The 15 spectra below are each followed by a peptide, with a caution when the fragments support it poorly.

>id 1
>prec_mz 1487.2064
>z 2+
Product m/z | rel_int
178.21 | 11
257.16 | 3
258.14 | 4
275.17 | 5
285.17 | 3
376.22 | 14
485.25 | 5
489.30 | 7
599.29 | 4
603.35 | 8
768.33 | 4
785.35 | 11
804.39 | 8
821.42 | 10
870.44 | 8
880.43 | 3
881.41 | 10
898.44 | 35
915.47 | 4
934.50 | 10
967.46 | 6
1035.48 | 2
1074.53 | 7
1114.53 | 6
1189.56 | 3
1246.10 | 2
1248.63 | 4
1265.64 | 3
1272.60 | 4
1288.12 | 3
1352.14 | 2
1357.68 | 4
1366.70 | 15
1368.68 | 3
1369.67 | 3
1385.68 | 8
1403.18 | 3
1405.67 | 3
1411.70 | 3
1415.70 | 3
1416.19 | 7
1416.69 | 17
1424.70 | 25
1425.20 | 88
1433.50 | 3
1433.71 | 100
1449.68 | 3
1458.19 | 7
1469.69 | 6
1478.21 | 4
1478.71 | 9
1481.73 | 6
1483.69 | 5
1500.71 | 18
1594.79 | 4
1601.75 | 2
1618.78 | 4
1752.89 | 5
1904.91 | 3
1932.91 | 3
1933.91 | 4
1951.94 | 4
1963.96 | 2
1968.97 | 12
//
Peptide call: no peptide assigned

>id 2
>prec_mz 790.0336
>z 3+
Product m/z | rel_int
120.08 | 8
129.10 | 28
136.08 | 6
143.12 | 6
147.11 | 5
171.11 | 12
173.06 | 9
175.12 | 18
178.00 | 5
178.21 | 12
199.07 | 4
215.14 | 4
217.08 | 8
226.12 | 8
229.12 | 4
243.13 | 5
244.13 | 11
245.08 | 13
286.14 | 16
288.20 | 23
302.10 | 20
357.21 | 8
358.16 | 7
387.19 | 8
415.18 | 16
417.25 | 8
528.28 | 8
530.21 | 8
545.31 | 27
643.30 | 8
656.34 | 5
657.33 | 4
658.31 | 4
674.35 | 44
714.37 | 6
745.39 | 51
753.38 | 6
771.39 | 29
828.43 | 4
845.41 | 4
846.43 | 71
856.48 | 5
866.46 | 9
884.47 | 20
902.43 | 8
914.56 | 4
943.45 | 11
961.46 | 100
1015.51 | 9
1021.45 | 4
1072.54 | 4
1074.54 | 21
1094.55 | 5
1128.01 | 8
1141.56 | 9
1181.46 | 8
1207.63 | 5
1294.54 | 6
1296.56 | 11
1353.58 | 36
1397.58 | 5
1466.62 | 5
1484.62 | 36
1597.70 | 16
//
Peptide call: no peptide assigned

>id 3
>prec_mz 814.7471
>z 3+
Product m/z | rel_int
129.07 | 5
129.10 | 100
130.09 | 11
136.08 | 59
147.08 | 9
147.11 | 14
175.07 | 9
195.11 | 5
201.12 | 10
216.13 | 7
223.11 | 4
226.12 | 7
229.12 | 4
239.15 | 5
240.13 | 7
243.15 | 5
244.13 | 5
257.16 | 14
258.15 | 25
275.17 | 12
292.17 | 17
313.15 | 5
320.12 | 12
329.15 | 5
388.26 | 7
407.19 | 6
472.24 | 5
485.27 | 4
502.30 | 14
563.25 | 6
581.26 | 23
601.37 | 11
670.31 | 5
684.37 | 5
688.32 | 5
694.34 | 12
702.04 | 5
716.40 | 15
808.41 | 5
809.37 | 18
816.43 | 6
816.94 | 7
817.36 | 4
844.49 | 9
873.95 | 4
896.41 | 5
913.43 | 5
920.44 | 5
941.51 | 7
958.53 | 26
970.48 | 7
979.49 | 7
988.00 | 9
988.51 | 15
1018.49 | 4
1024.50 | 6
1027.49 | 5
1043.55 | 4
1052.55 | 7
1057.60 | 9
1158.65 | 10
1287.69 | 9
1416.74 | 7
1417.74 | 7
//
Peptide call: no confident match

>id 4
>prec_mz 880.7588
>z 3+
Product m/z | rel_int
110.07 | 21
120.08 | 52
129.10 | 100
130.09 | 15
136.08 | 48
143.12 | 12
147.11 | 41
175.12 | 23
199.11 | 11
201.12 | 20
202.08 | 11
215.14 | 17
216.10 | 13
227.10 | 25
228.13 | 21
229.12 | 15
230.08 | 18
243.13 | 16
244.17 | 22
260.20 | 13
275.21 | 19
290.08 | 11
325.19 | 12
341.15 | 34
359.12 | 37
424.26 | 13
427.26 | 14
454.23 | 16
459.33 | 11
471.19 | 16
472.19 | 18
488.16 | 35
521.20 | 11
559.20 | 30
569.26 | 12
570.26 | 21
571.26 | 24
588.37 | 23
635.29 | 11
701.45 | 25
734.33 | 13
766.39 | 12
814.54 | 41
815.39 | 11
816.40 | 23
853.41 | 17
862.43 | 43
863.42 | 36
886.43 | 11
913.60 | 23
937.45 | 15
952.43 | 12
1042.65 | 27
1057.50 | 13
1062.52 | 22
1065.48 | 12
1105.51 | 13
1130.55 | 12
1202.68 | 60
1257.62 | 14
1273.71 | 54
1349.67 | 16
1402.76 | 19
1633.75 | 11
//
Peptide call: [Acetyl]-GGFAPNLKS[Phospho]N[Deamidated]EEAC[Carbamidomethyl]EVIIEAIKK
Conf.: weak
Lower-ranked matches: [Acetyl]-GGFAPN[Deamidated]LKS[Phospho]NEEAC[Carbamidomethyl]EVIIEAIKK, very weak; [Acetyl]-GGFAPNLKS[Phospho]NEEAC[Carbamidomethyl]EVIIEAIKK as its M+1 isotope, very weak
Interpreted peaks under the best match:
120.08 → imm. F
129.10 → y1-H2O
130.09 → y1-NH3
147.11 → y1
275.21 → y2
325.19 → internal PNL
427.26 → internal IIEA
459.33 → y4
588.37 → y5
635.29 → b12-H3PO4^2
701.45 → y6
814.54 → y7
815.39 → y14-NH3^2
913.60 → y8
1042.65 → y9
1202.68 → y10
1273.71 → y11
1402.76 → y12

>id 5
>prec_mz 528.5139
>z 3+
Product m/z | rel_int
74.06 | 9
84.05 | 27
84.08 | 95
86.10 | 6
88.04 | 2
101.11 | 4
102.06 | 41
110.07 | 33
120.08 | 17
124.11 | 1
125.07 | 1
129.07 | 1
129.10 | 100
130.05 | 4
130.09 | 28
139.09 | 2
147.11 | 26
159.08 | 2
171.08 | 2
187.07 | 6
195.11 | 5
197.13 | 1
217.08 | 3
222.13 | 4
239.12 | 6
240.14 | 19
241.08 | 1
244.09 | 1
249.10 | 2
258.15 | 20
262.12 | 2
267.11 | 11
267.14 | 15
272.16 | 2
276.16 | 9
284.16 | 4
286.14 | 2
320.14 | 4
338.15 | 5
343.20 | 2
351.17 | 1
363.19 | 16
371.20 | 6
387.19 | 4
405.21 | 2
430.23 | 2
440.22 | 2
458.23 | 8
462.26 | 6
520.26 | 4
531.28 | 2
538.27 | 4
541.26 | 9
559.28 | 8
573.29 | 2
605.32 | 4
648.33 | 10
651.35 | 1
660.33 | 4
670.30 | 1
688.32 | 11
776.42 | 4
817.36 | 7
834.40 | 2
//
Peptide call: no confident match

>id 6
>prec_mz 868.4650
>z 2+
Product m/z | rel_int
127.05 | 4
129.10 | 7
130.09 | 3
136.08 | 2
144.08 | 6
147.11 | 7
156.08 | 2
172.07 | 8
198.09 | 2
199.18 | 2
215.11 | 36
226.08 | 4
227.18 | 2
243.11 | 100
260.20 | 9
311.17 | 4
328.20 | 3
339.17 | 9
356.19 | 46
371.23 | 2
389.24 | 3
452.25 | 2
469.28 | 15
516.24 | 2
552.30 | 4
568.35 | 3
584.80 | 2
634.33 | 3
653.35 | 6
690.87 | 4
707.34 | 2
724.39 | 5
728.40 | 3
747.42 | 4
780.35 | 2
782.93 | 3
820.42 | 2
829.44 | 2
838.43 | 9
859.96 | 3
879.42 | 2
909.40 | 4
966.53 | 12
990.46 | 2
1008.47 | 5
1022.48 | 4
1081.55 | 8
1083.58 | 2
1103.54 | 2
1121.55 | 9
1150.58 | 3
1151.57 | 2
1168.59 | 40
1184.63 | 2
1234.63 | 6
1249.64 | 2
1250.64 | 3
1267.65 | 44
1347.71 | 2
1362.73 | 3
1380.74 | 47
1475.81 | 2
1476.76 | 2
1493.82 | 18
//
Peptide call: no reliable match

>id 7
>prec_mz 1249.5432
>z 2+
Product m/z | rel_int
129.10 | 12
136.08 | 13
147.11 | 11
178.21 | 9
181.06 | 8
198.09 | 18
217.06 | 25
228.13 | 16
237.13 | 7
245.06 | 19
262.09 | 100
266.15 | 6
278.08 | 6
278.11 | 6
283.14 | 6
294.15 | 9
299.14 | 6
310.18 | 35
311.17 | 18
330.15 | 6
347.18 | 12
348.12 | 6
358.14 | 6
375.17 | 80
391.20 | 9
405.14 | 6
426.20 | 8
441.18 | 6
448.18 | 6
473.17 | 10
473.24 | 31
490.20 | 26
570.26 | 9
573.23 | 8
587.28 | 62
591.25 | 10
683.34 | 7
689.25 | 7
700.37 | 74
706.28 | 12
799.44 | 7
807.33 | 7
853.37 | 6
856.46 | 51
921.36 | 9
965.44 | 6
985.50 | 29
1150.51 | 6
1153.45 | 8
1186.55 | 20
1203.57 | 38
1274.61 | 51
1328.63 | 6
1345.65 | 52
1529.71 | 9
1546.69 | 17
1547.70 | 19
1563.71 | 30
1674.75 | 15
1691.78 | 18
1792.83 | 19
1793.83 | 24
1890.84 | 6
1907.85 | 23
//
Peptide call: unidentified

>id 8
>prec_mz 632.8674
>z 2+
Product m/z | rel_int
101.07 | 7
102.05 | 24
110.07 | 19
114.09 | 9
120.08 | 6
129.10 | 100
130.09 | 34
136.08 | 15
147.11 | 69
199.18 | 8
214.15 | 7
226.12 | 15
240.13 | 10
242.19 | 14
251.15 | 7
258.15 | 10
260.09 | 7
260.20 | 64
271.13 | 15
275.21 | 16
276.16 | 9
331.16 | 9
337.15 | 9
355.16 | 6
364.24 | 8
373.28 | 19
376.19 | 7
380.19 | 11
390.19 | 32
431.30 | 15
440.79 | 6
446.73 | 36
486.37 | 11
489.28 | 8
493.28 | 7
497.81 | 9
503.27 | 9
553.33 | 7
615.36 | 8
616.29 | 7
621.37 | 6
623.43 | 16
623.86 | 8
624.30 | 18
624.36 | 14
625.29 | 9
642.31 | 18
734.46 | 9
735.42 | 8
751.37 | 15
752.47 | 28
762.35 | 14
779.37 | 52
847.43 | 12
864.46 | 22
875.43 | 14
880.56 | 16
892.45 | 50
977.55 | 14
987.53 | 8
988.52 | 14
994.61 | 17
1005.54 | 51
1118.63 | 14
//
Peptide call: no confident match

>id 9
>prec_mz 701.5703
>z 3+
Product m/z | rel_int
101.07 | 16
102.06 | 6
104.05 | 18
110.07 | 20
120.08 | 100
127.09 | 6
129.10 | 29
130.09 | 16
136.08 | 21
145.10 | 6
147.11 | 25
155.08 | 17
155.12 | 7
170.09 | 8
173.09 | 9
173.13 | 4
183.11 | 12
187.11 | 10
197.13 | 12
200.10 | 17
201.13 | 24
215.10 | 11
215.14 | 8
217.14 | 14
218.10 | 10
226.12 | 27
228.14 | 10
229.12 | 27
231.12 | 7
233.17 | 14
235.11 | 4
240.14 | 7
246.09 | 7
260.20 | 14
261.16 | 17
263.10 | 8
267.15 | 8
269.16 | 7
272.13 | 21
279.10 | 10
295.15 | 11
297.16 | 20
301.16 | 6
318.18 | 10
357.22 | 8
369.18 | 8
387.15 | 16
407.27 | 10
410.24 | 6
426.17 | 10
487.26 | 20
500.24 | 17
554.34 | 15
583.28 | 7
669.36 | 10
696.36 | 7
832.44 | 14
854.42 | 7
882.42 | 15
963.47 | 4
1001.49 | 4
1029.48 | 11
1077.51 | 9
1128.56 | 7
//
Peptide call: none found

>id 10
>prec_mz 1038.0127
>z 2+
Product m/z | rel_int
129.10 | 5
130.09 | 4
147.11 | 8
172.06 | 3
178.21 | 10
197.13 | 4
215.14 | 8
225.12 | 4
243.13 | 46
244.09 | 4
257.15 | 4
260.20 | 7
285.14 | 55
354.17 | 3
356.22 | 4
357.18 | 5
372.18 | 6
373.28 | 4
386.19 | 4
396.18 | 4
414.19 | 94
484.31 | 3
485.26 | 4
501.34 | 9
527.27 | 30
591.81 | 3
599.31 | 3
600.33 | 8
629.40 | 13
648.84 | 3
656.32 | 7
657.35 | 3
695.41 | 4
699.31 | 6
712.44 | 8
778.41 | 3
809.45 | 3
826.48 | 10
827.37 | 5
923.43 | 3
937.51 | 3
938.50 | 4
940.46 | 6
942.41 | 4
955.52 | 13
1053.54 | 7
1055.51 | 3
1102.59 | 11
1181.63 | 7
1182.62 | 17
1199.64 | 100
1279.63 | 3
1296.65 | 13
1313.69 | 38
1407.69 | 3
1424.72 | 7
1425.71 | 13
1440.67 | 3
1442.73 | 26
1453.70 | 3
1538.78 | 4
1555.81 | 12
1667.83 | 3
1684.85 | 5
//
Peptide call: no confident match

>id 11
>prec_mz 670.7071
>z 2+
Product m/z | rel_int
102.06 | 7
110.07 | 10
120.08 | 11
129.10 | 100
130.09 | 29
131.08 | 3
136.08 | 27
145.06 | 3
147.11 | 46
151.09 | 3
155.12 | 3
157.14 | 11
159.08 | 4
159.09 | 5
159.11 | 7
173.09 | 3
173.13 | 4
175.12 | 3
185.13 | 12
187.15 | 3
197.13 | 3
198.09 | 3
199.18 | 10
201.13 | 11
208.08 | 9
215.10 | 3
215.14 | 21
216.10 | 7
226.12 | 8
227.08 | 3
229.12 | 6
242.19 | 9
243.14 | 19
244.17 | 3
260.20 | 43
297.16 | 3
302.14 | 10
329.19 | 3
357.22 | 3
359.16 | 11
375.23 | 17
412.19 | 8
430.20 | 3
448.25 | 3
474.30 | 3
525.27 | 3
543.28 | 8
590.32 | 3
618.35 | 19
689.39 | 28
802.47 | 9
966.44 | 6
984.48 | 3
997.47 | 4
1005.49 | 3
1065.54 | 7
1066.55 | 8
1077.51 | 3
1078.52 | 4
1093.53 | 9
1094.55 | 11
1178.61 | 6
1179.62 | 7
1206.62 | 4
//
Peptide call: not identified

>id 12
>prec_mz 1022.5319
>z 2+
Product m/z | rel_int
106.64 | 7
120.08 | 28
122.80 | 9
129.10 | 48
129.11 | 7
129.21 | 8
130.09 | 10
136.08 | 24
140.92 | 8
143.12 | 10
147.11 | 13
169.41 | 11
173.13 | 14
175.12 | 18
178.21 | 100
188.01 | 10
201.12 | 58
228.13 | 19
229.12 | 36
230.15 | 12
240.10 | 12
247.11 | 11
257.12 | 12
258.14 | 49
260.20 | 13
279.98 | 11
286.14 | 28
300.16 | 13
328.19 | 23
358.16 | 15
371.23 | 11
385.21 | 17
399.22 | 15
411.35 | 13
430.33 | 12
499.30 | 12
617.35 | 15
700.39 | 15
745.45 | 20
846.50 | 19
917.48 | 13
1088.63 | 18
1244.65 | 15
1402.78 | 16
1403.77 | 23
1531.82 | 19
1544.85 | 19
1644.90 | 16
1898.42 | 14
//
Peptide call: no reliable match

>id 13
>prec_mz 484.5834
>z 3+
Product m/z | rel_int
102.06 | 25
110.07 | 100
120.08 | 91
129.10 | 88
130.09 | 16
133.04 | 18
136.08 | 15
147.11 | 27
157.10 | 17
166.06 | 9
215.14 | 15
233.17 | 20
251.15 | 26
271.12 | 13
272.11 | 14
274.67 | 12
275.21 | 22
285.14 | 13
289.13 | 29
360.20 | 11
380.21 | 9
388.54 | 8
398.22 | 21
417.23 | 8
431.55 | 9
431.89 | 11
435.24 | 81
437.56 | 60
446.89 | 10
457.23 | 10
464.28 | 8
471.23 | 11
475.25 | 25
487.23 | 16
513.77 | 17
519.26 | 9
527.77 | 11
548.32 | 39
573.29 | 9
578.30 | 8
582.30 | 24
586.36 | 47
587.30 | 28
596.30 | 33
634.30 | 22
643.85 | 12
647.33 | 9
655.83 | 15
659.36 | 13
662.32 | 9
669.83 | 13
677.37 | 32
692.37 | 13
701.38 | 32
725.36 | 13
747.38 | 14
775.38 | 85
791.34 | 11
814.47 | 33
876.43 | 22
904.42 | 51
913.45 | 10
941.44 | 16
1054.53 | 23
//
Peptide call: none found

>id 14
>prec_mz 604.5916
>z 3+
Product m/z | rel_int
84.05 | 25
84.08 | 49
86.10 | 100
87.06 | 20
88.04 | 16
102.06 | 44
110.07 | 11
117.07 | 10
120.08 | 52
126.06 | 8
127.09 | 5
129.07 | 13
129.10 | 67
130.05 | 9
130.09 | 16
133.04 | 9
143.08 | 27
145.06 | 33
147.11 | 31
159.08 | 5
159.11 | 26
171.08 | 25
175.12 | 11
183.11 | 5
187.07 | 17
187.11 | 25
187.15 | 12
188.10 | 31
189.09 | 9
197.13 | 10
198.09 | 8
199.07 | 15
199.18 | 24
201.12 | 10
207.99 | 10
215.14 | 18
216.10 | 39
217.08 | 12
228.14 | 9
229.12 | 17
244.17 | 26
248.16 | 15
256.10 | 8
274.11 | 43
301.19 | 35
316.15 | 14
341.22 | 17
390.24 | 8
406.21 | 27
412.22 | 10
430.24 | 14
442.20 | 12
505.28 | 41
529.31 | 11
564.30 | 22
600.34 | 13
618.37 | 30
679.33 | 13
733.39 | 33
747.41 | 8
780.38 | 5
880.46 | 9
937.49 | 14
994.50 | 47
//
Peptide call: N[Deamidated]SYRNT[Phospho]GGFDIVSSGR as its M+1 isotope
Conf.: very weak
Lower-ranked matches: N[Deamidated]SY[Phospho]RN[Deamidated]TGGFDIVSSGR, very weak; NSYRN[Deamidated]T[Phospho]GGFDIVSSGR as its M+1 isotope, very weak; N[Deamidated]S[Phospho]YRN[Deamidated]TGGFDIVSSGR, very weak
Interpreted peaks under the best match:
86.10 → imm. L/I
87.06 → imm. N
88.04 → a1
120.08 → imm. F
175.12 → y1
406.21 → y4
505.28 → y5
618.37 → y6
733.39 → y7
880.46 → y8
937.49 → y9
994.50 → y10

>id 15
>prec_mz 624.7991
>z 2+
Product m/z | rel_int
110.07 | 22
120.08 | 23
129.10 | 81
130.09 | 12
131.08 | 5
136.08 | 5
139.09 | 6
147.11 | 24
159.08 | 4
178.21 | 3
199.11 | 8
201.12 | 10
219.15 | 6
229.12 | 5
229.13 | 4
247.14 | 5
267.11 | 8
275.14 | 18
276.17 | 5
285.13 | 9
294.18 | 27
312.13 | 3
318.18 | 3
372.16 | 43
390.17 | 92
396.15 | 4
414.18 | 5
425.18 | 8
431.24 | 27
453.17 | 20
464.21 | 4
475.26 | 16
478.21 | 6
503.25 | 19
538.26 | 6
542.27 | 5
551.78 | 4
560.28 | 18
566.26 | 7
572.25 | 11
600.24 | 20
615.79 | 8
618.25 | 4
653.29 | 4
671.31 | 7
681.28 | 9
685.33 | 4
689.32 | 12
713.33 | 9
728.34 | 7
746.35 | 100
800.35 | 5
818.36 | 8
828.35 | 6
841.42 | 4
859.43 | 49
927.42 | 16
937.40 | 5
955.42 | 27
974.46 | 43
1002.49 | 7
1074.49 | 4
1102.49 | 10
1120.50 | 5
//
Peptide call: none found

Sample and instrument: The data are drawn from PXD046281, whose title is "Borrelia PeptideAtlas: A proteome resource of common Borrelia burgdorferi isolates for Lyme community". The material is from Borreliella burgdorferi. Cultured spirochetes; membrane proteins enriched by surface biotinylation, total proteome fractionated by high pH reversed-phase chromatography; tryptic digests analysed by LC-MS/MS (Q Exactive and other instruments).